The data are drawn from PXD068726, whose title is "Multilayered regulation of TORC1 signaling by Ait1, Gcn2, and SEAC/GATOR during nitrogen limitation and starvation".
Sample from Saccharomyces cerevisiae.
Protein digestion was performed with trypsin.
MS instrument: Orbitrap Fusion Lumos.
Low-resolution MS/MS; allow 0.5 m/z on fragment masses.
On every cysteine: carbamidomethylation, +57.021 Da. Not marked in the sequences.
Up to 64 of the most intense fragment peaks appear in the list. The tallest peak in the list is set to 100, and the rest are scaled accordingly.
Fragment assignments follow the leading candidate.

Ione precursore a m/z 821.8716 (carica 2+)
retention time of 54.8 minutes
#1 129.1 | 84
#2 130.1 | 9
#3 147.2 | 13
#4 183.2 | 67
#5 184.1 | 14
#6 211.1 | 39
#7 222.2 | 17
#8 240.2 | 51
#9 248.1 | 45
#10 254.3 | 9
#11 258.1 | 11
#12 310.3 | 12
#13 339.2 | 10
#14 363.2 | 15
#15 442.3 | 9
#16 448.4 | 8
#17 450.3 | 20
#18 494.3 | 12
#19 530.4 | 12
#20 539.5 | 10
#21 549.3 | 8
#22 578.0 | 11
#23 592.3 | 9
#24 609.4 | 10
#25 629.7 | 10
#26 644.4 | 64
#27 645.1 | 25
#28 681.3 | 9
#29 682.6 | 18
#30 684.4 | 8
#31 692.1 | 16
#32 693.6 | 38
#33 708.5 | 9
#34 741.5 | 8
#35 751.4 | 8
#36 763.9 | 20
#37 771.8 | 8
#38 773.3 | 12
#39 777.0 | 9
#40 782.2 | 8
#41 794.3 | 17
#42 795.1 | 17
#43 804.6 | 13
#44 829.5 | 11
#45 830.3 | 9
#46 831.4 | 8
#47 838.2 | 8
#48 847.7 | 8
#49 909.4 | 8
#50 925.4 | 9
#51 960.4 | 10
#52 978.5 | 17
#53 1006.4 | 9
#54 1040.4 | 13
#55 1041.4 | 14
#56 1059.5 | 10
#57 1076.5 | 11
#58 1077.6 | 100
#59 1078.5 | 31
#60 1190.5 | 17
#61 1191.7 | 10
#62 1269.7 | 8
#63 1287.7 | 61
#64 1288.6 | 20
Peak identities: [(147.2, "y1+ +K"), (248.1, "y2+ +T"), (363.2, "y3+ +D"), (794.3, "y7+"), (909.4, "y8+ +D"), (1076.5, "y9+ +S(ph)"), (693.6, "y12++ +PIV"), (258.1, "b2+ +EK"), (129.1, "y1-H2O+"), (978.5, "y9-H3PO4+"), (1077.6, "y10-H3PO4+"), (1190.5, "y11-H3PO4+"), (1287.7, "y12-H3PO4+"), (644.4, "y12-H3PO4++"), (684.4, "y12-H2O++"), (708.5, "y13-H3PO4++"), (240.2, "b2-H2O+"), (549.3, "b5-H2O+"), (751.4, "b7-H3PO4+"), (450.3, "y4+ or b4-H2O+"), (1078.5, "y10-H3PO4+ 13C"), (1191.7, "y11-H3PO4+ 13C")]
First choice: EKPIVS(ph)DSEQSDTK 0.95
PTMs: phosphorylation on S6
Theoretical neutral mass: 1641.7135 Da
Precursor mass error: +9.2 ppm
Matched intensity: 53%
Bonds covered: 7 of 13
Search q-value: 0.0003
Source protein: Upstream activation factor subunit UAF30 (UAF30, Q08747)
Protein positions: 213-226
Neutral mass: 1641.729 Da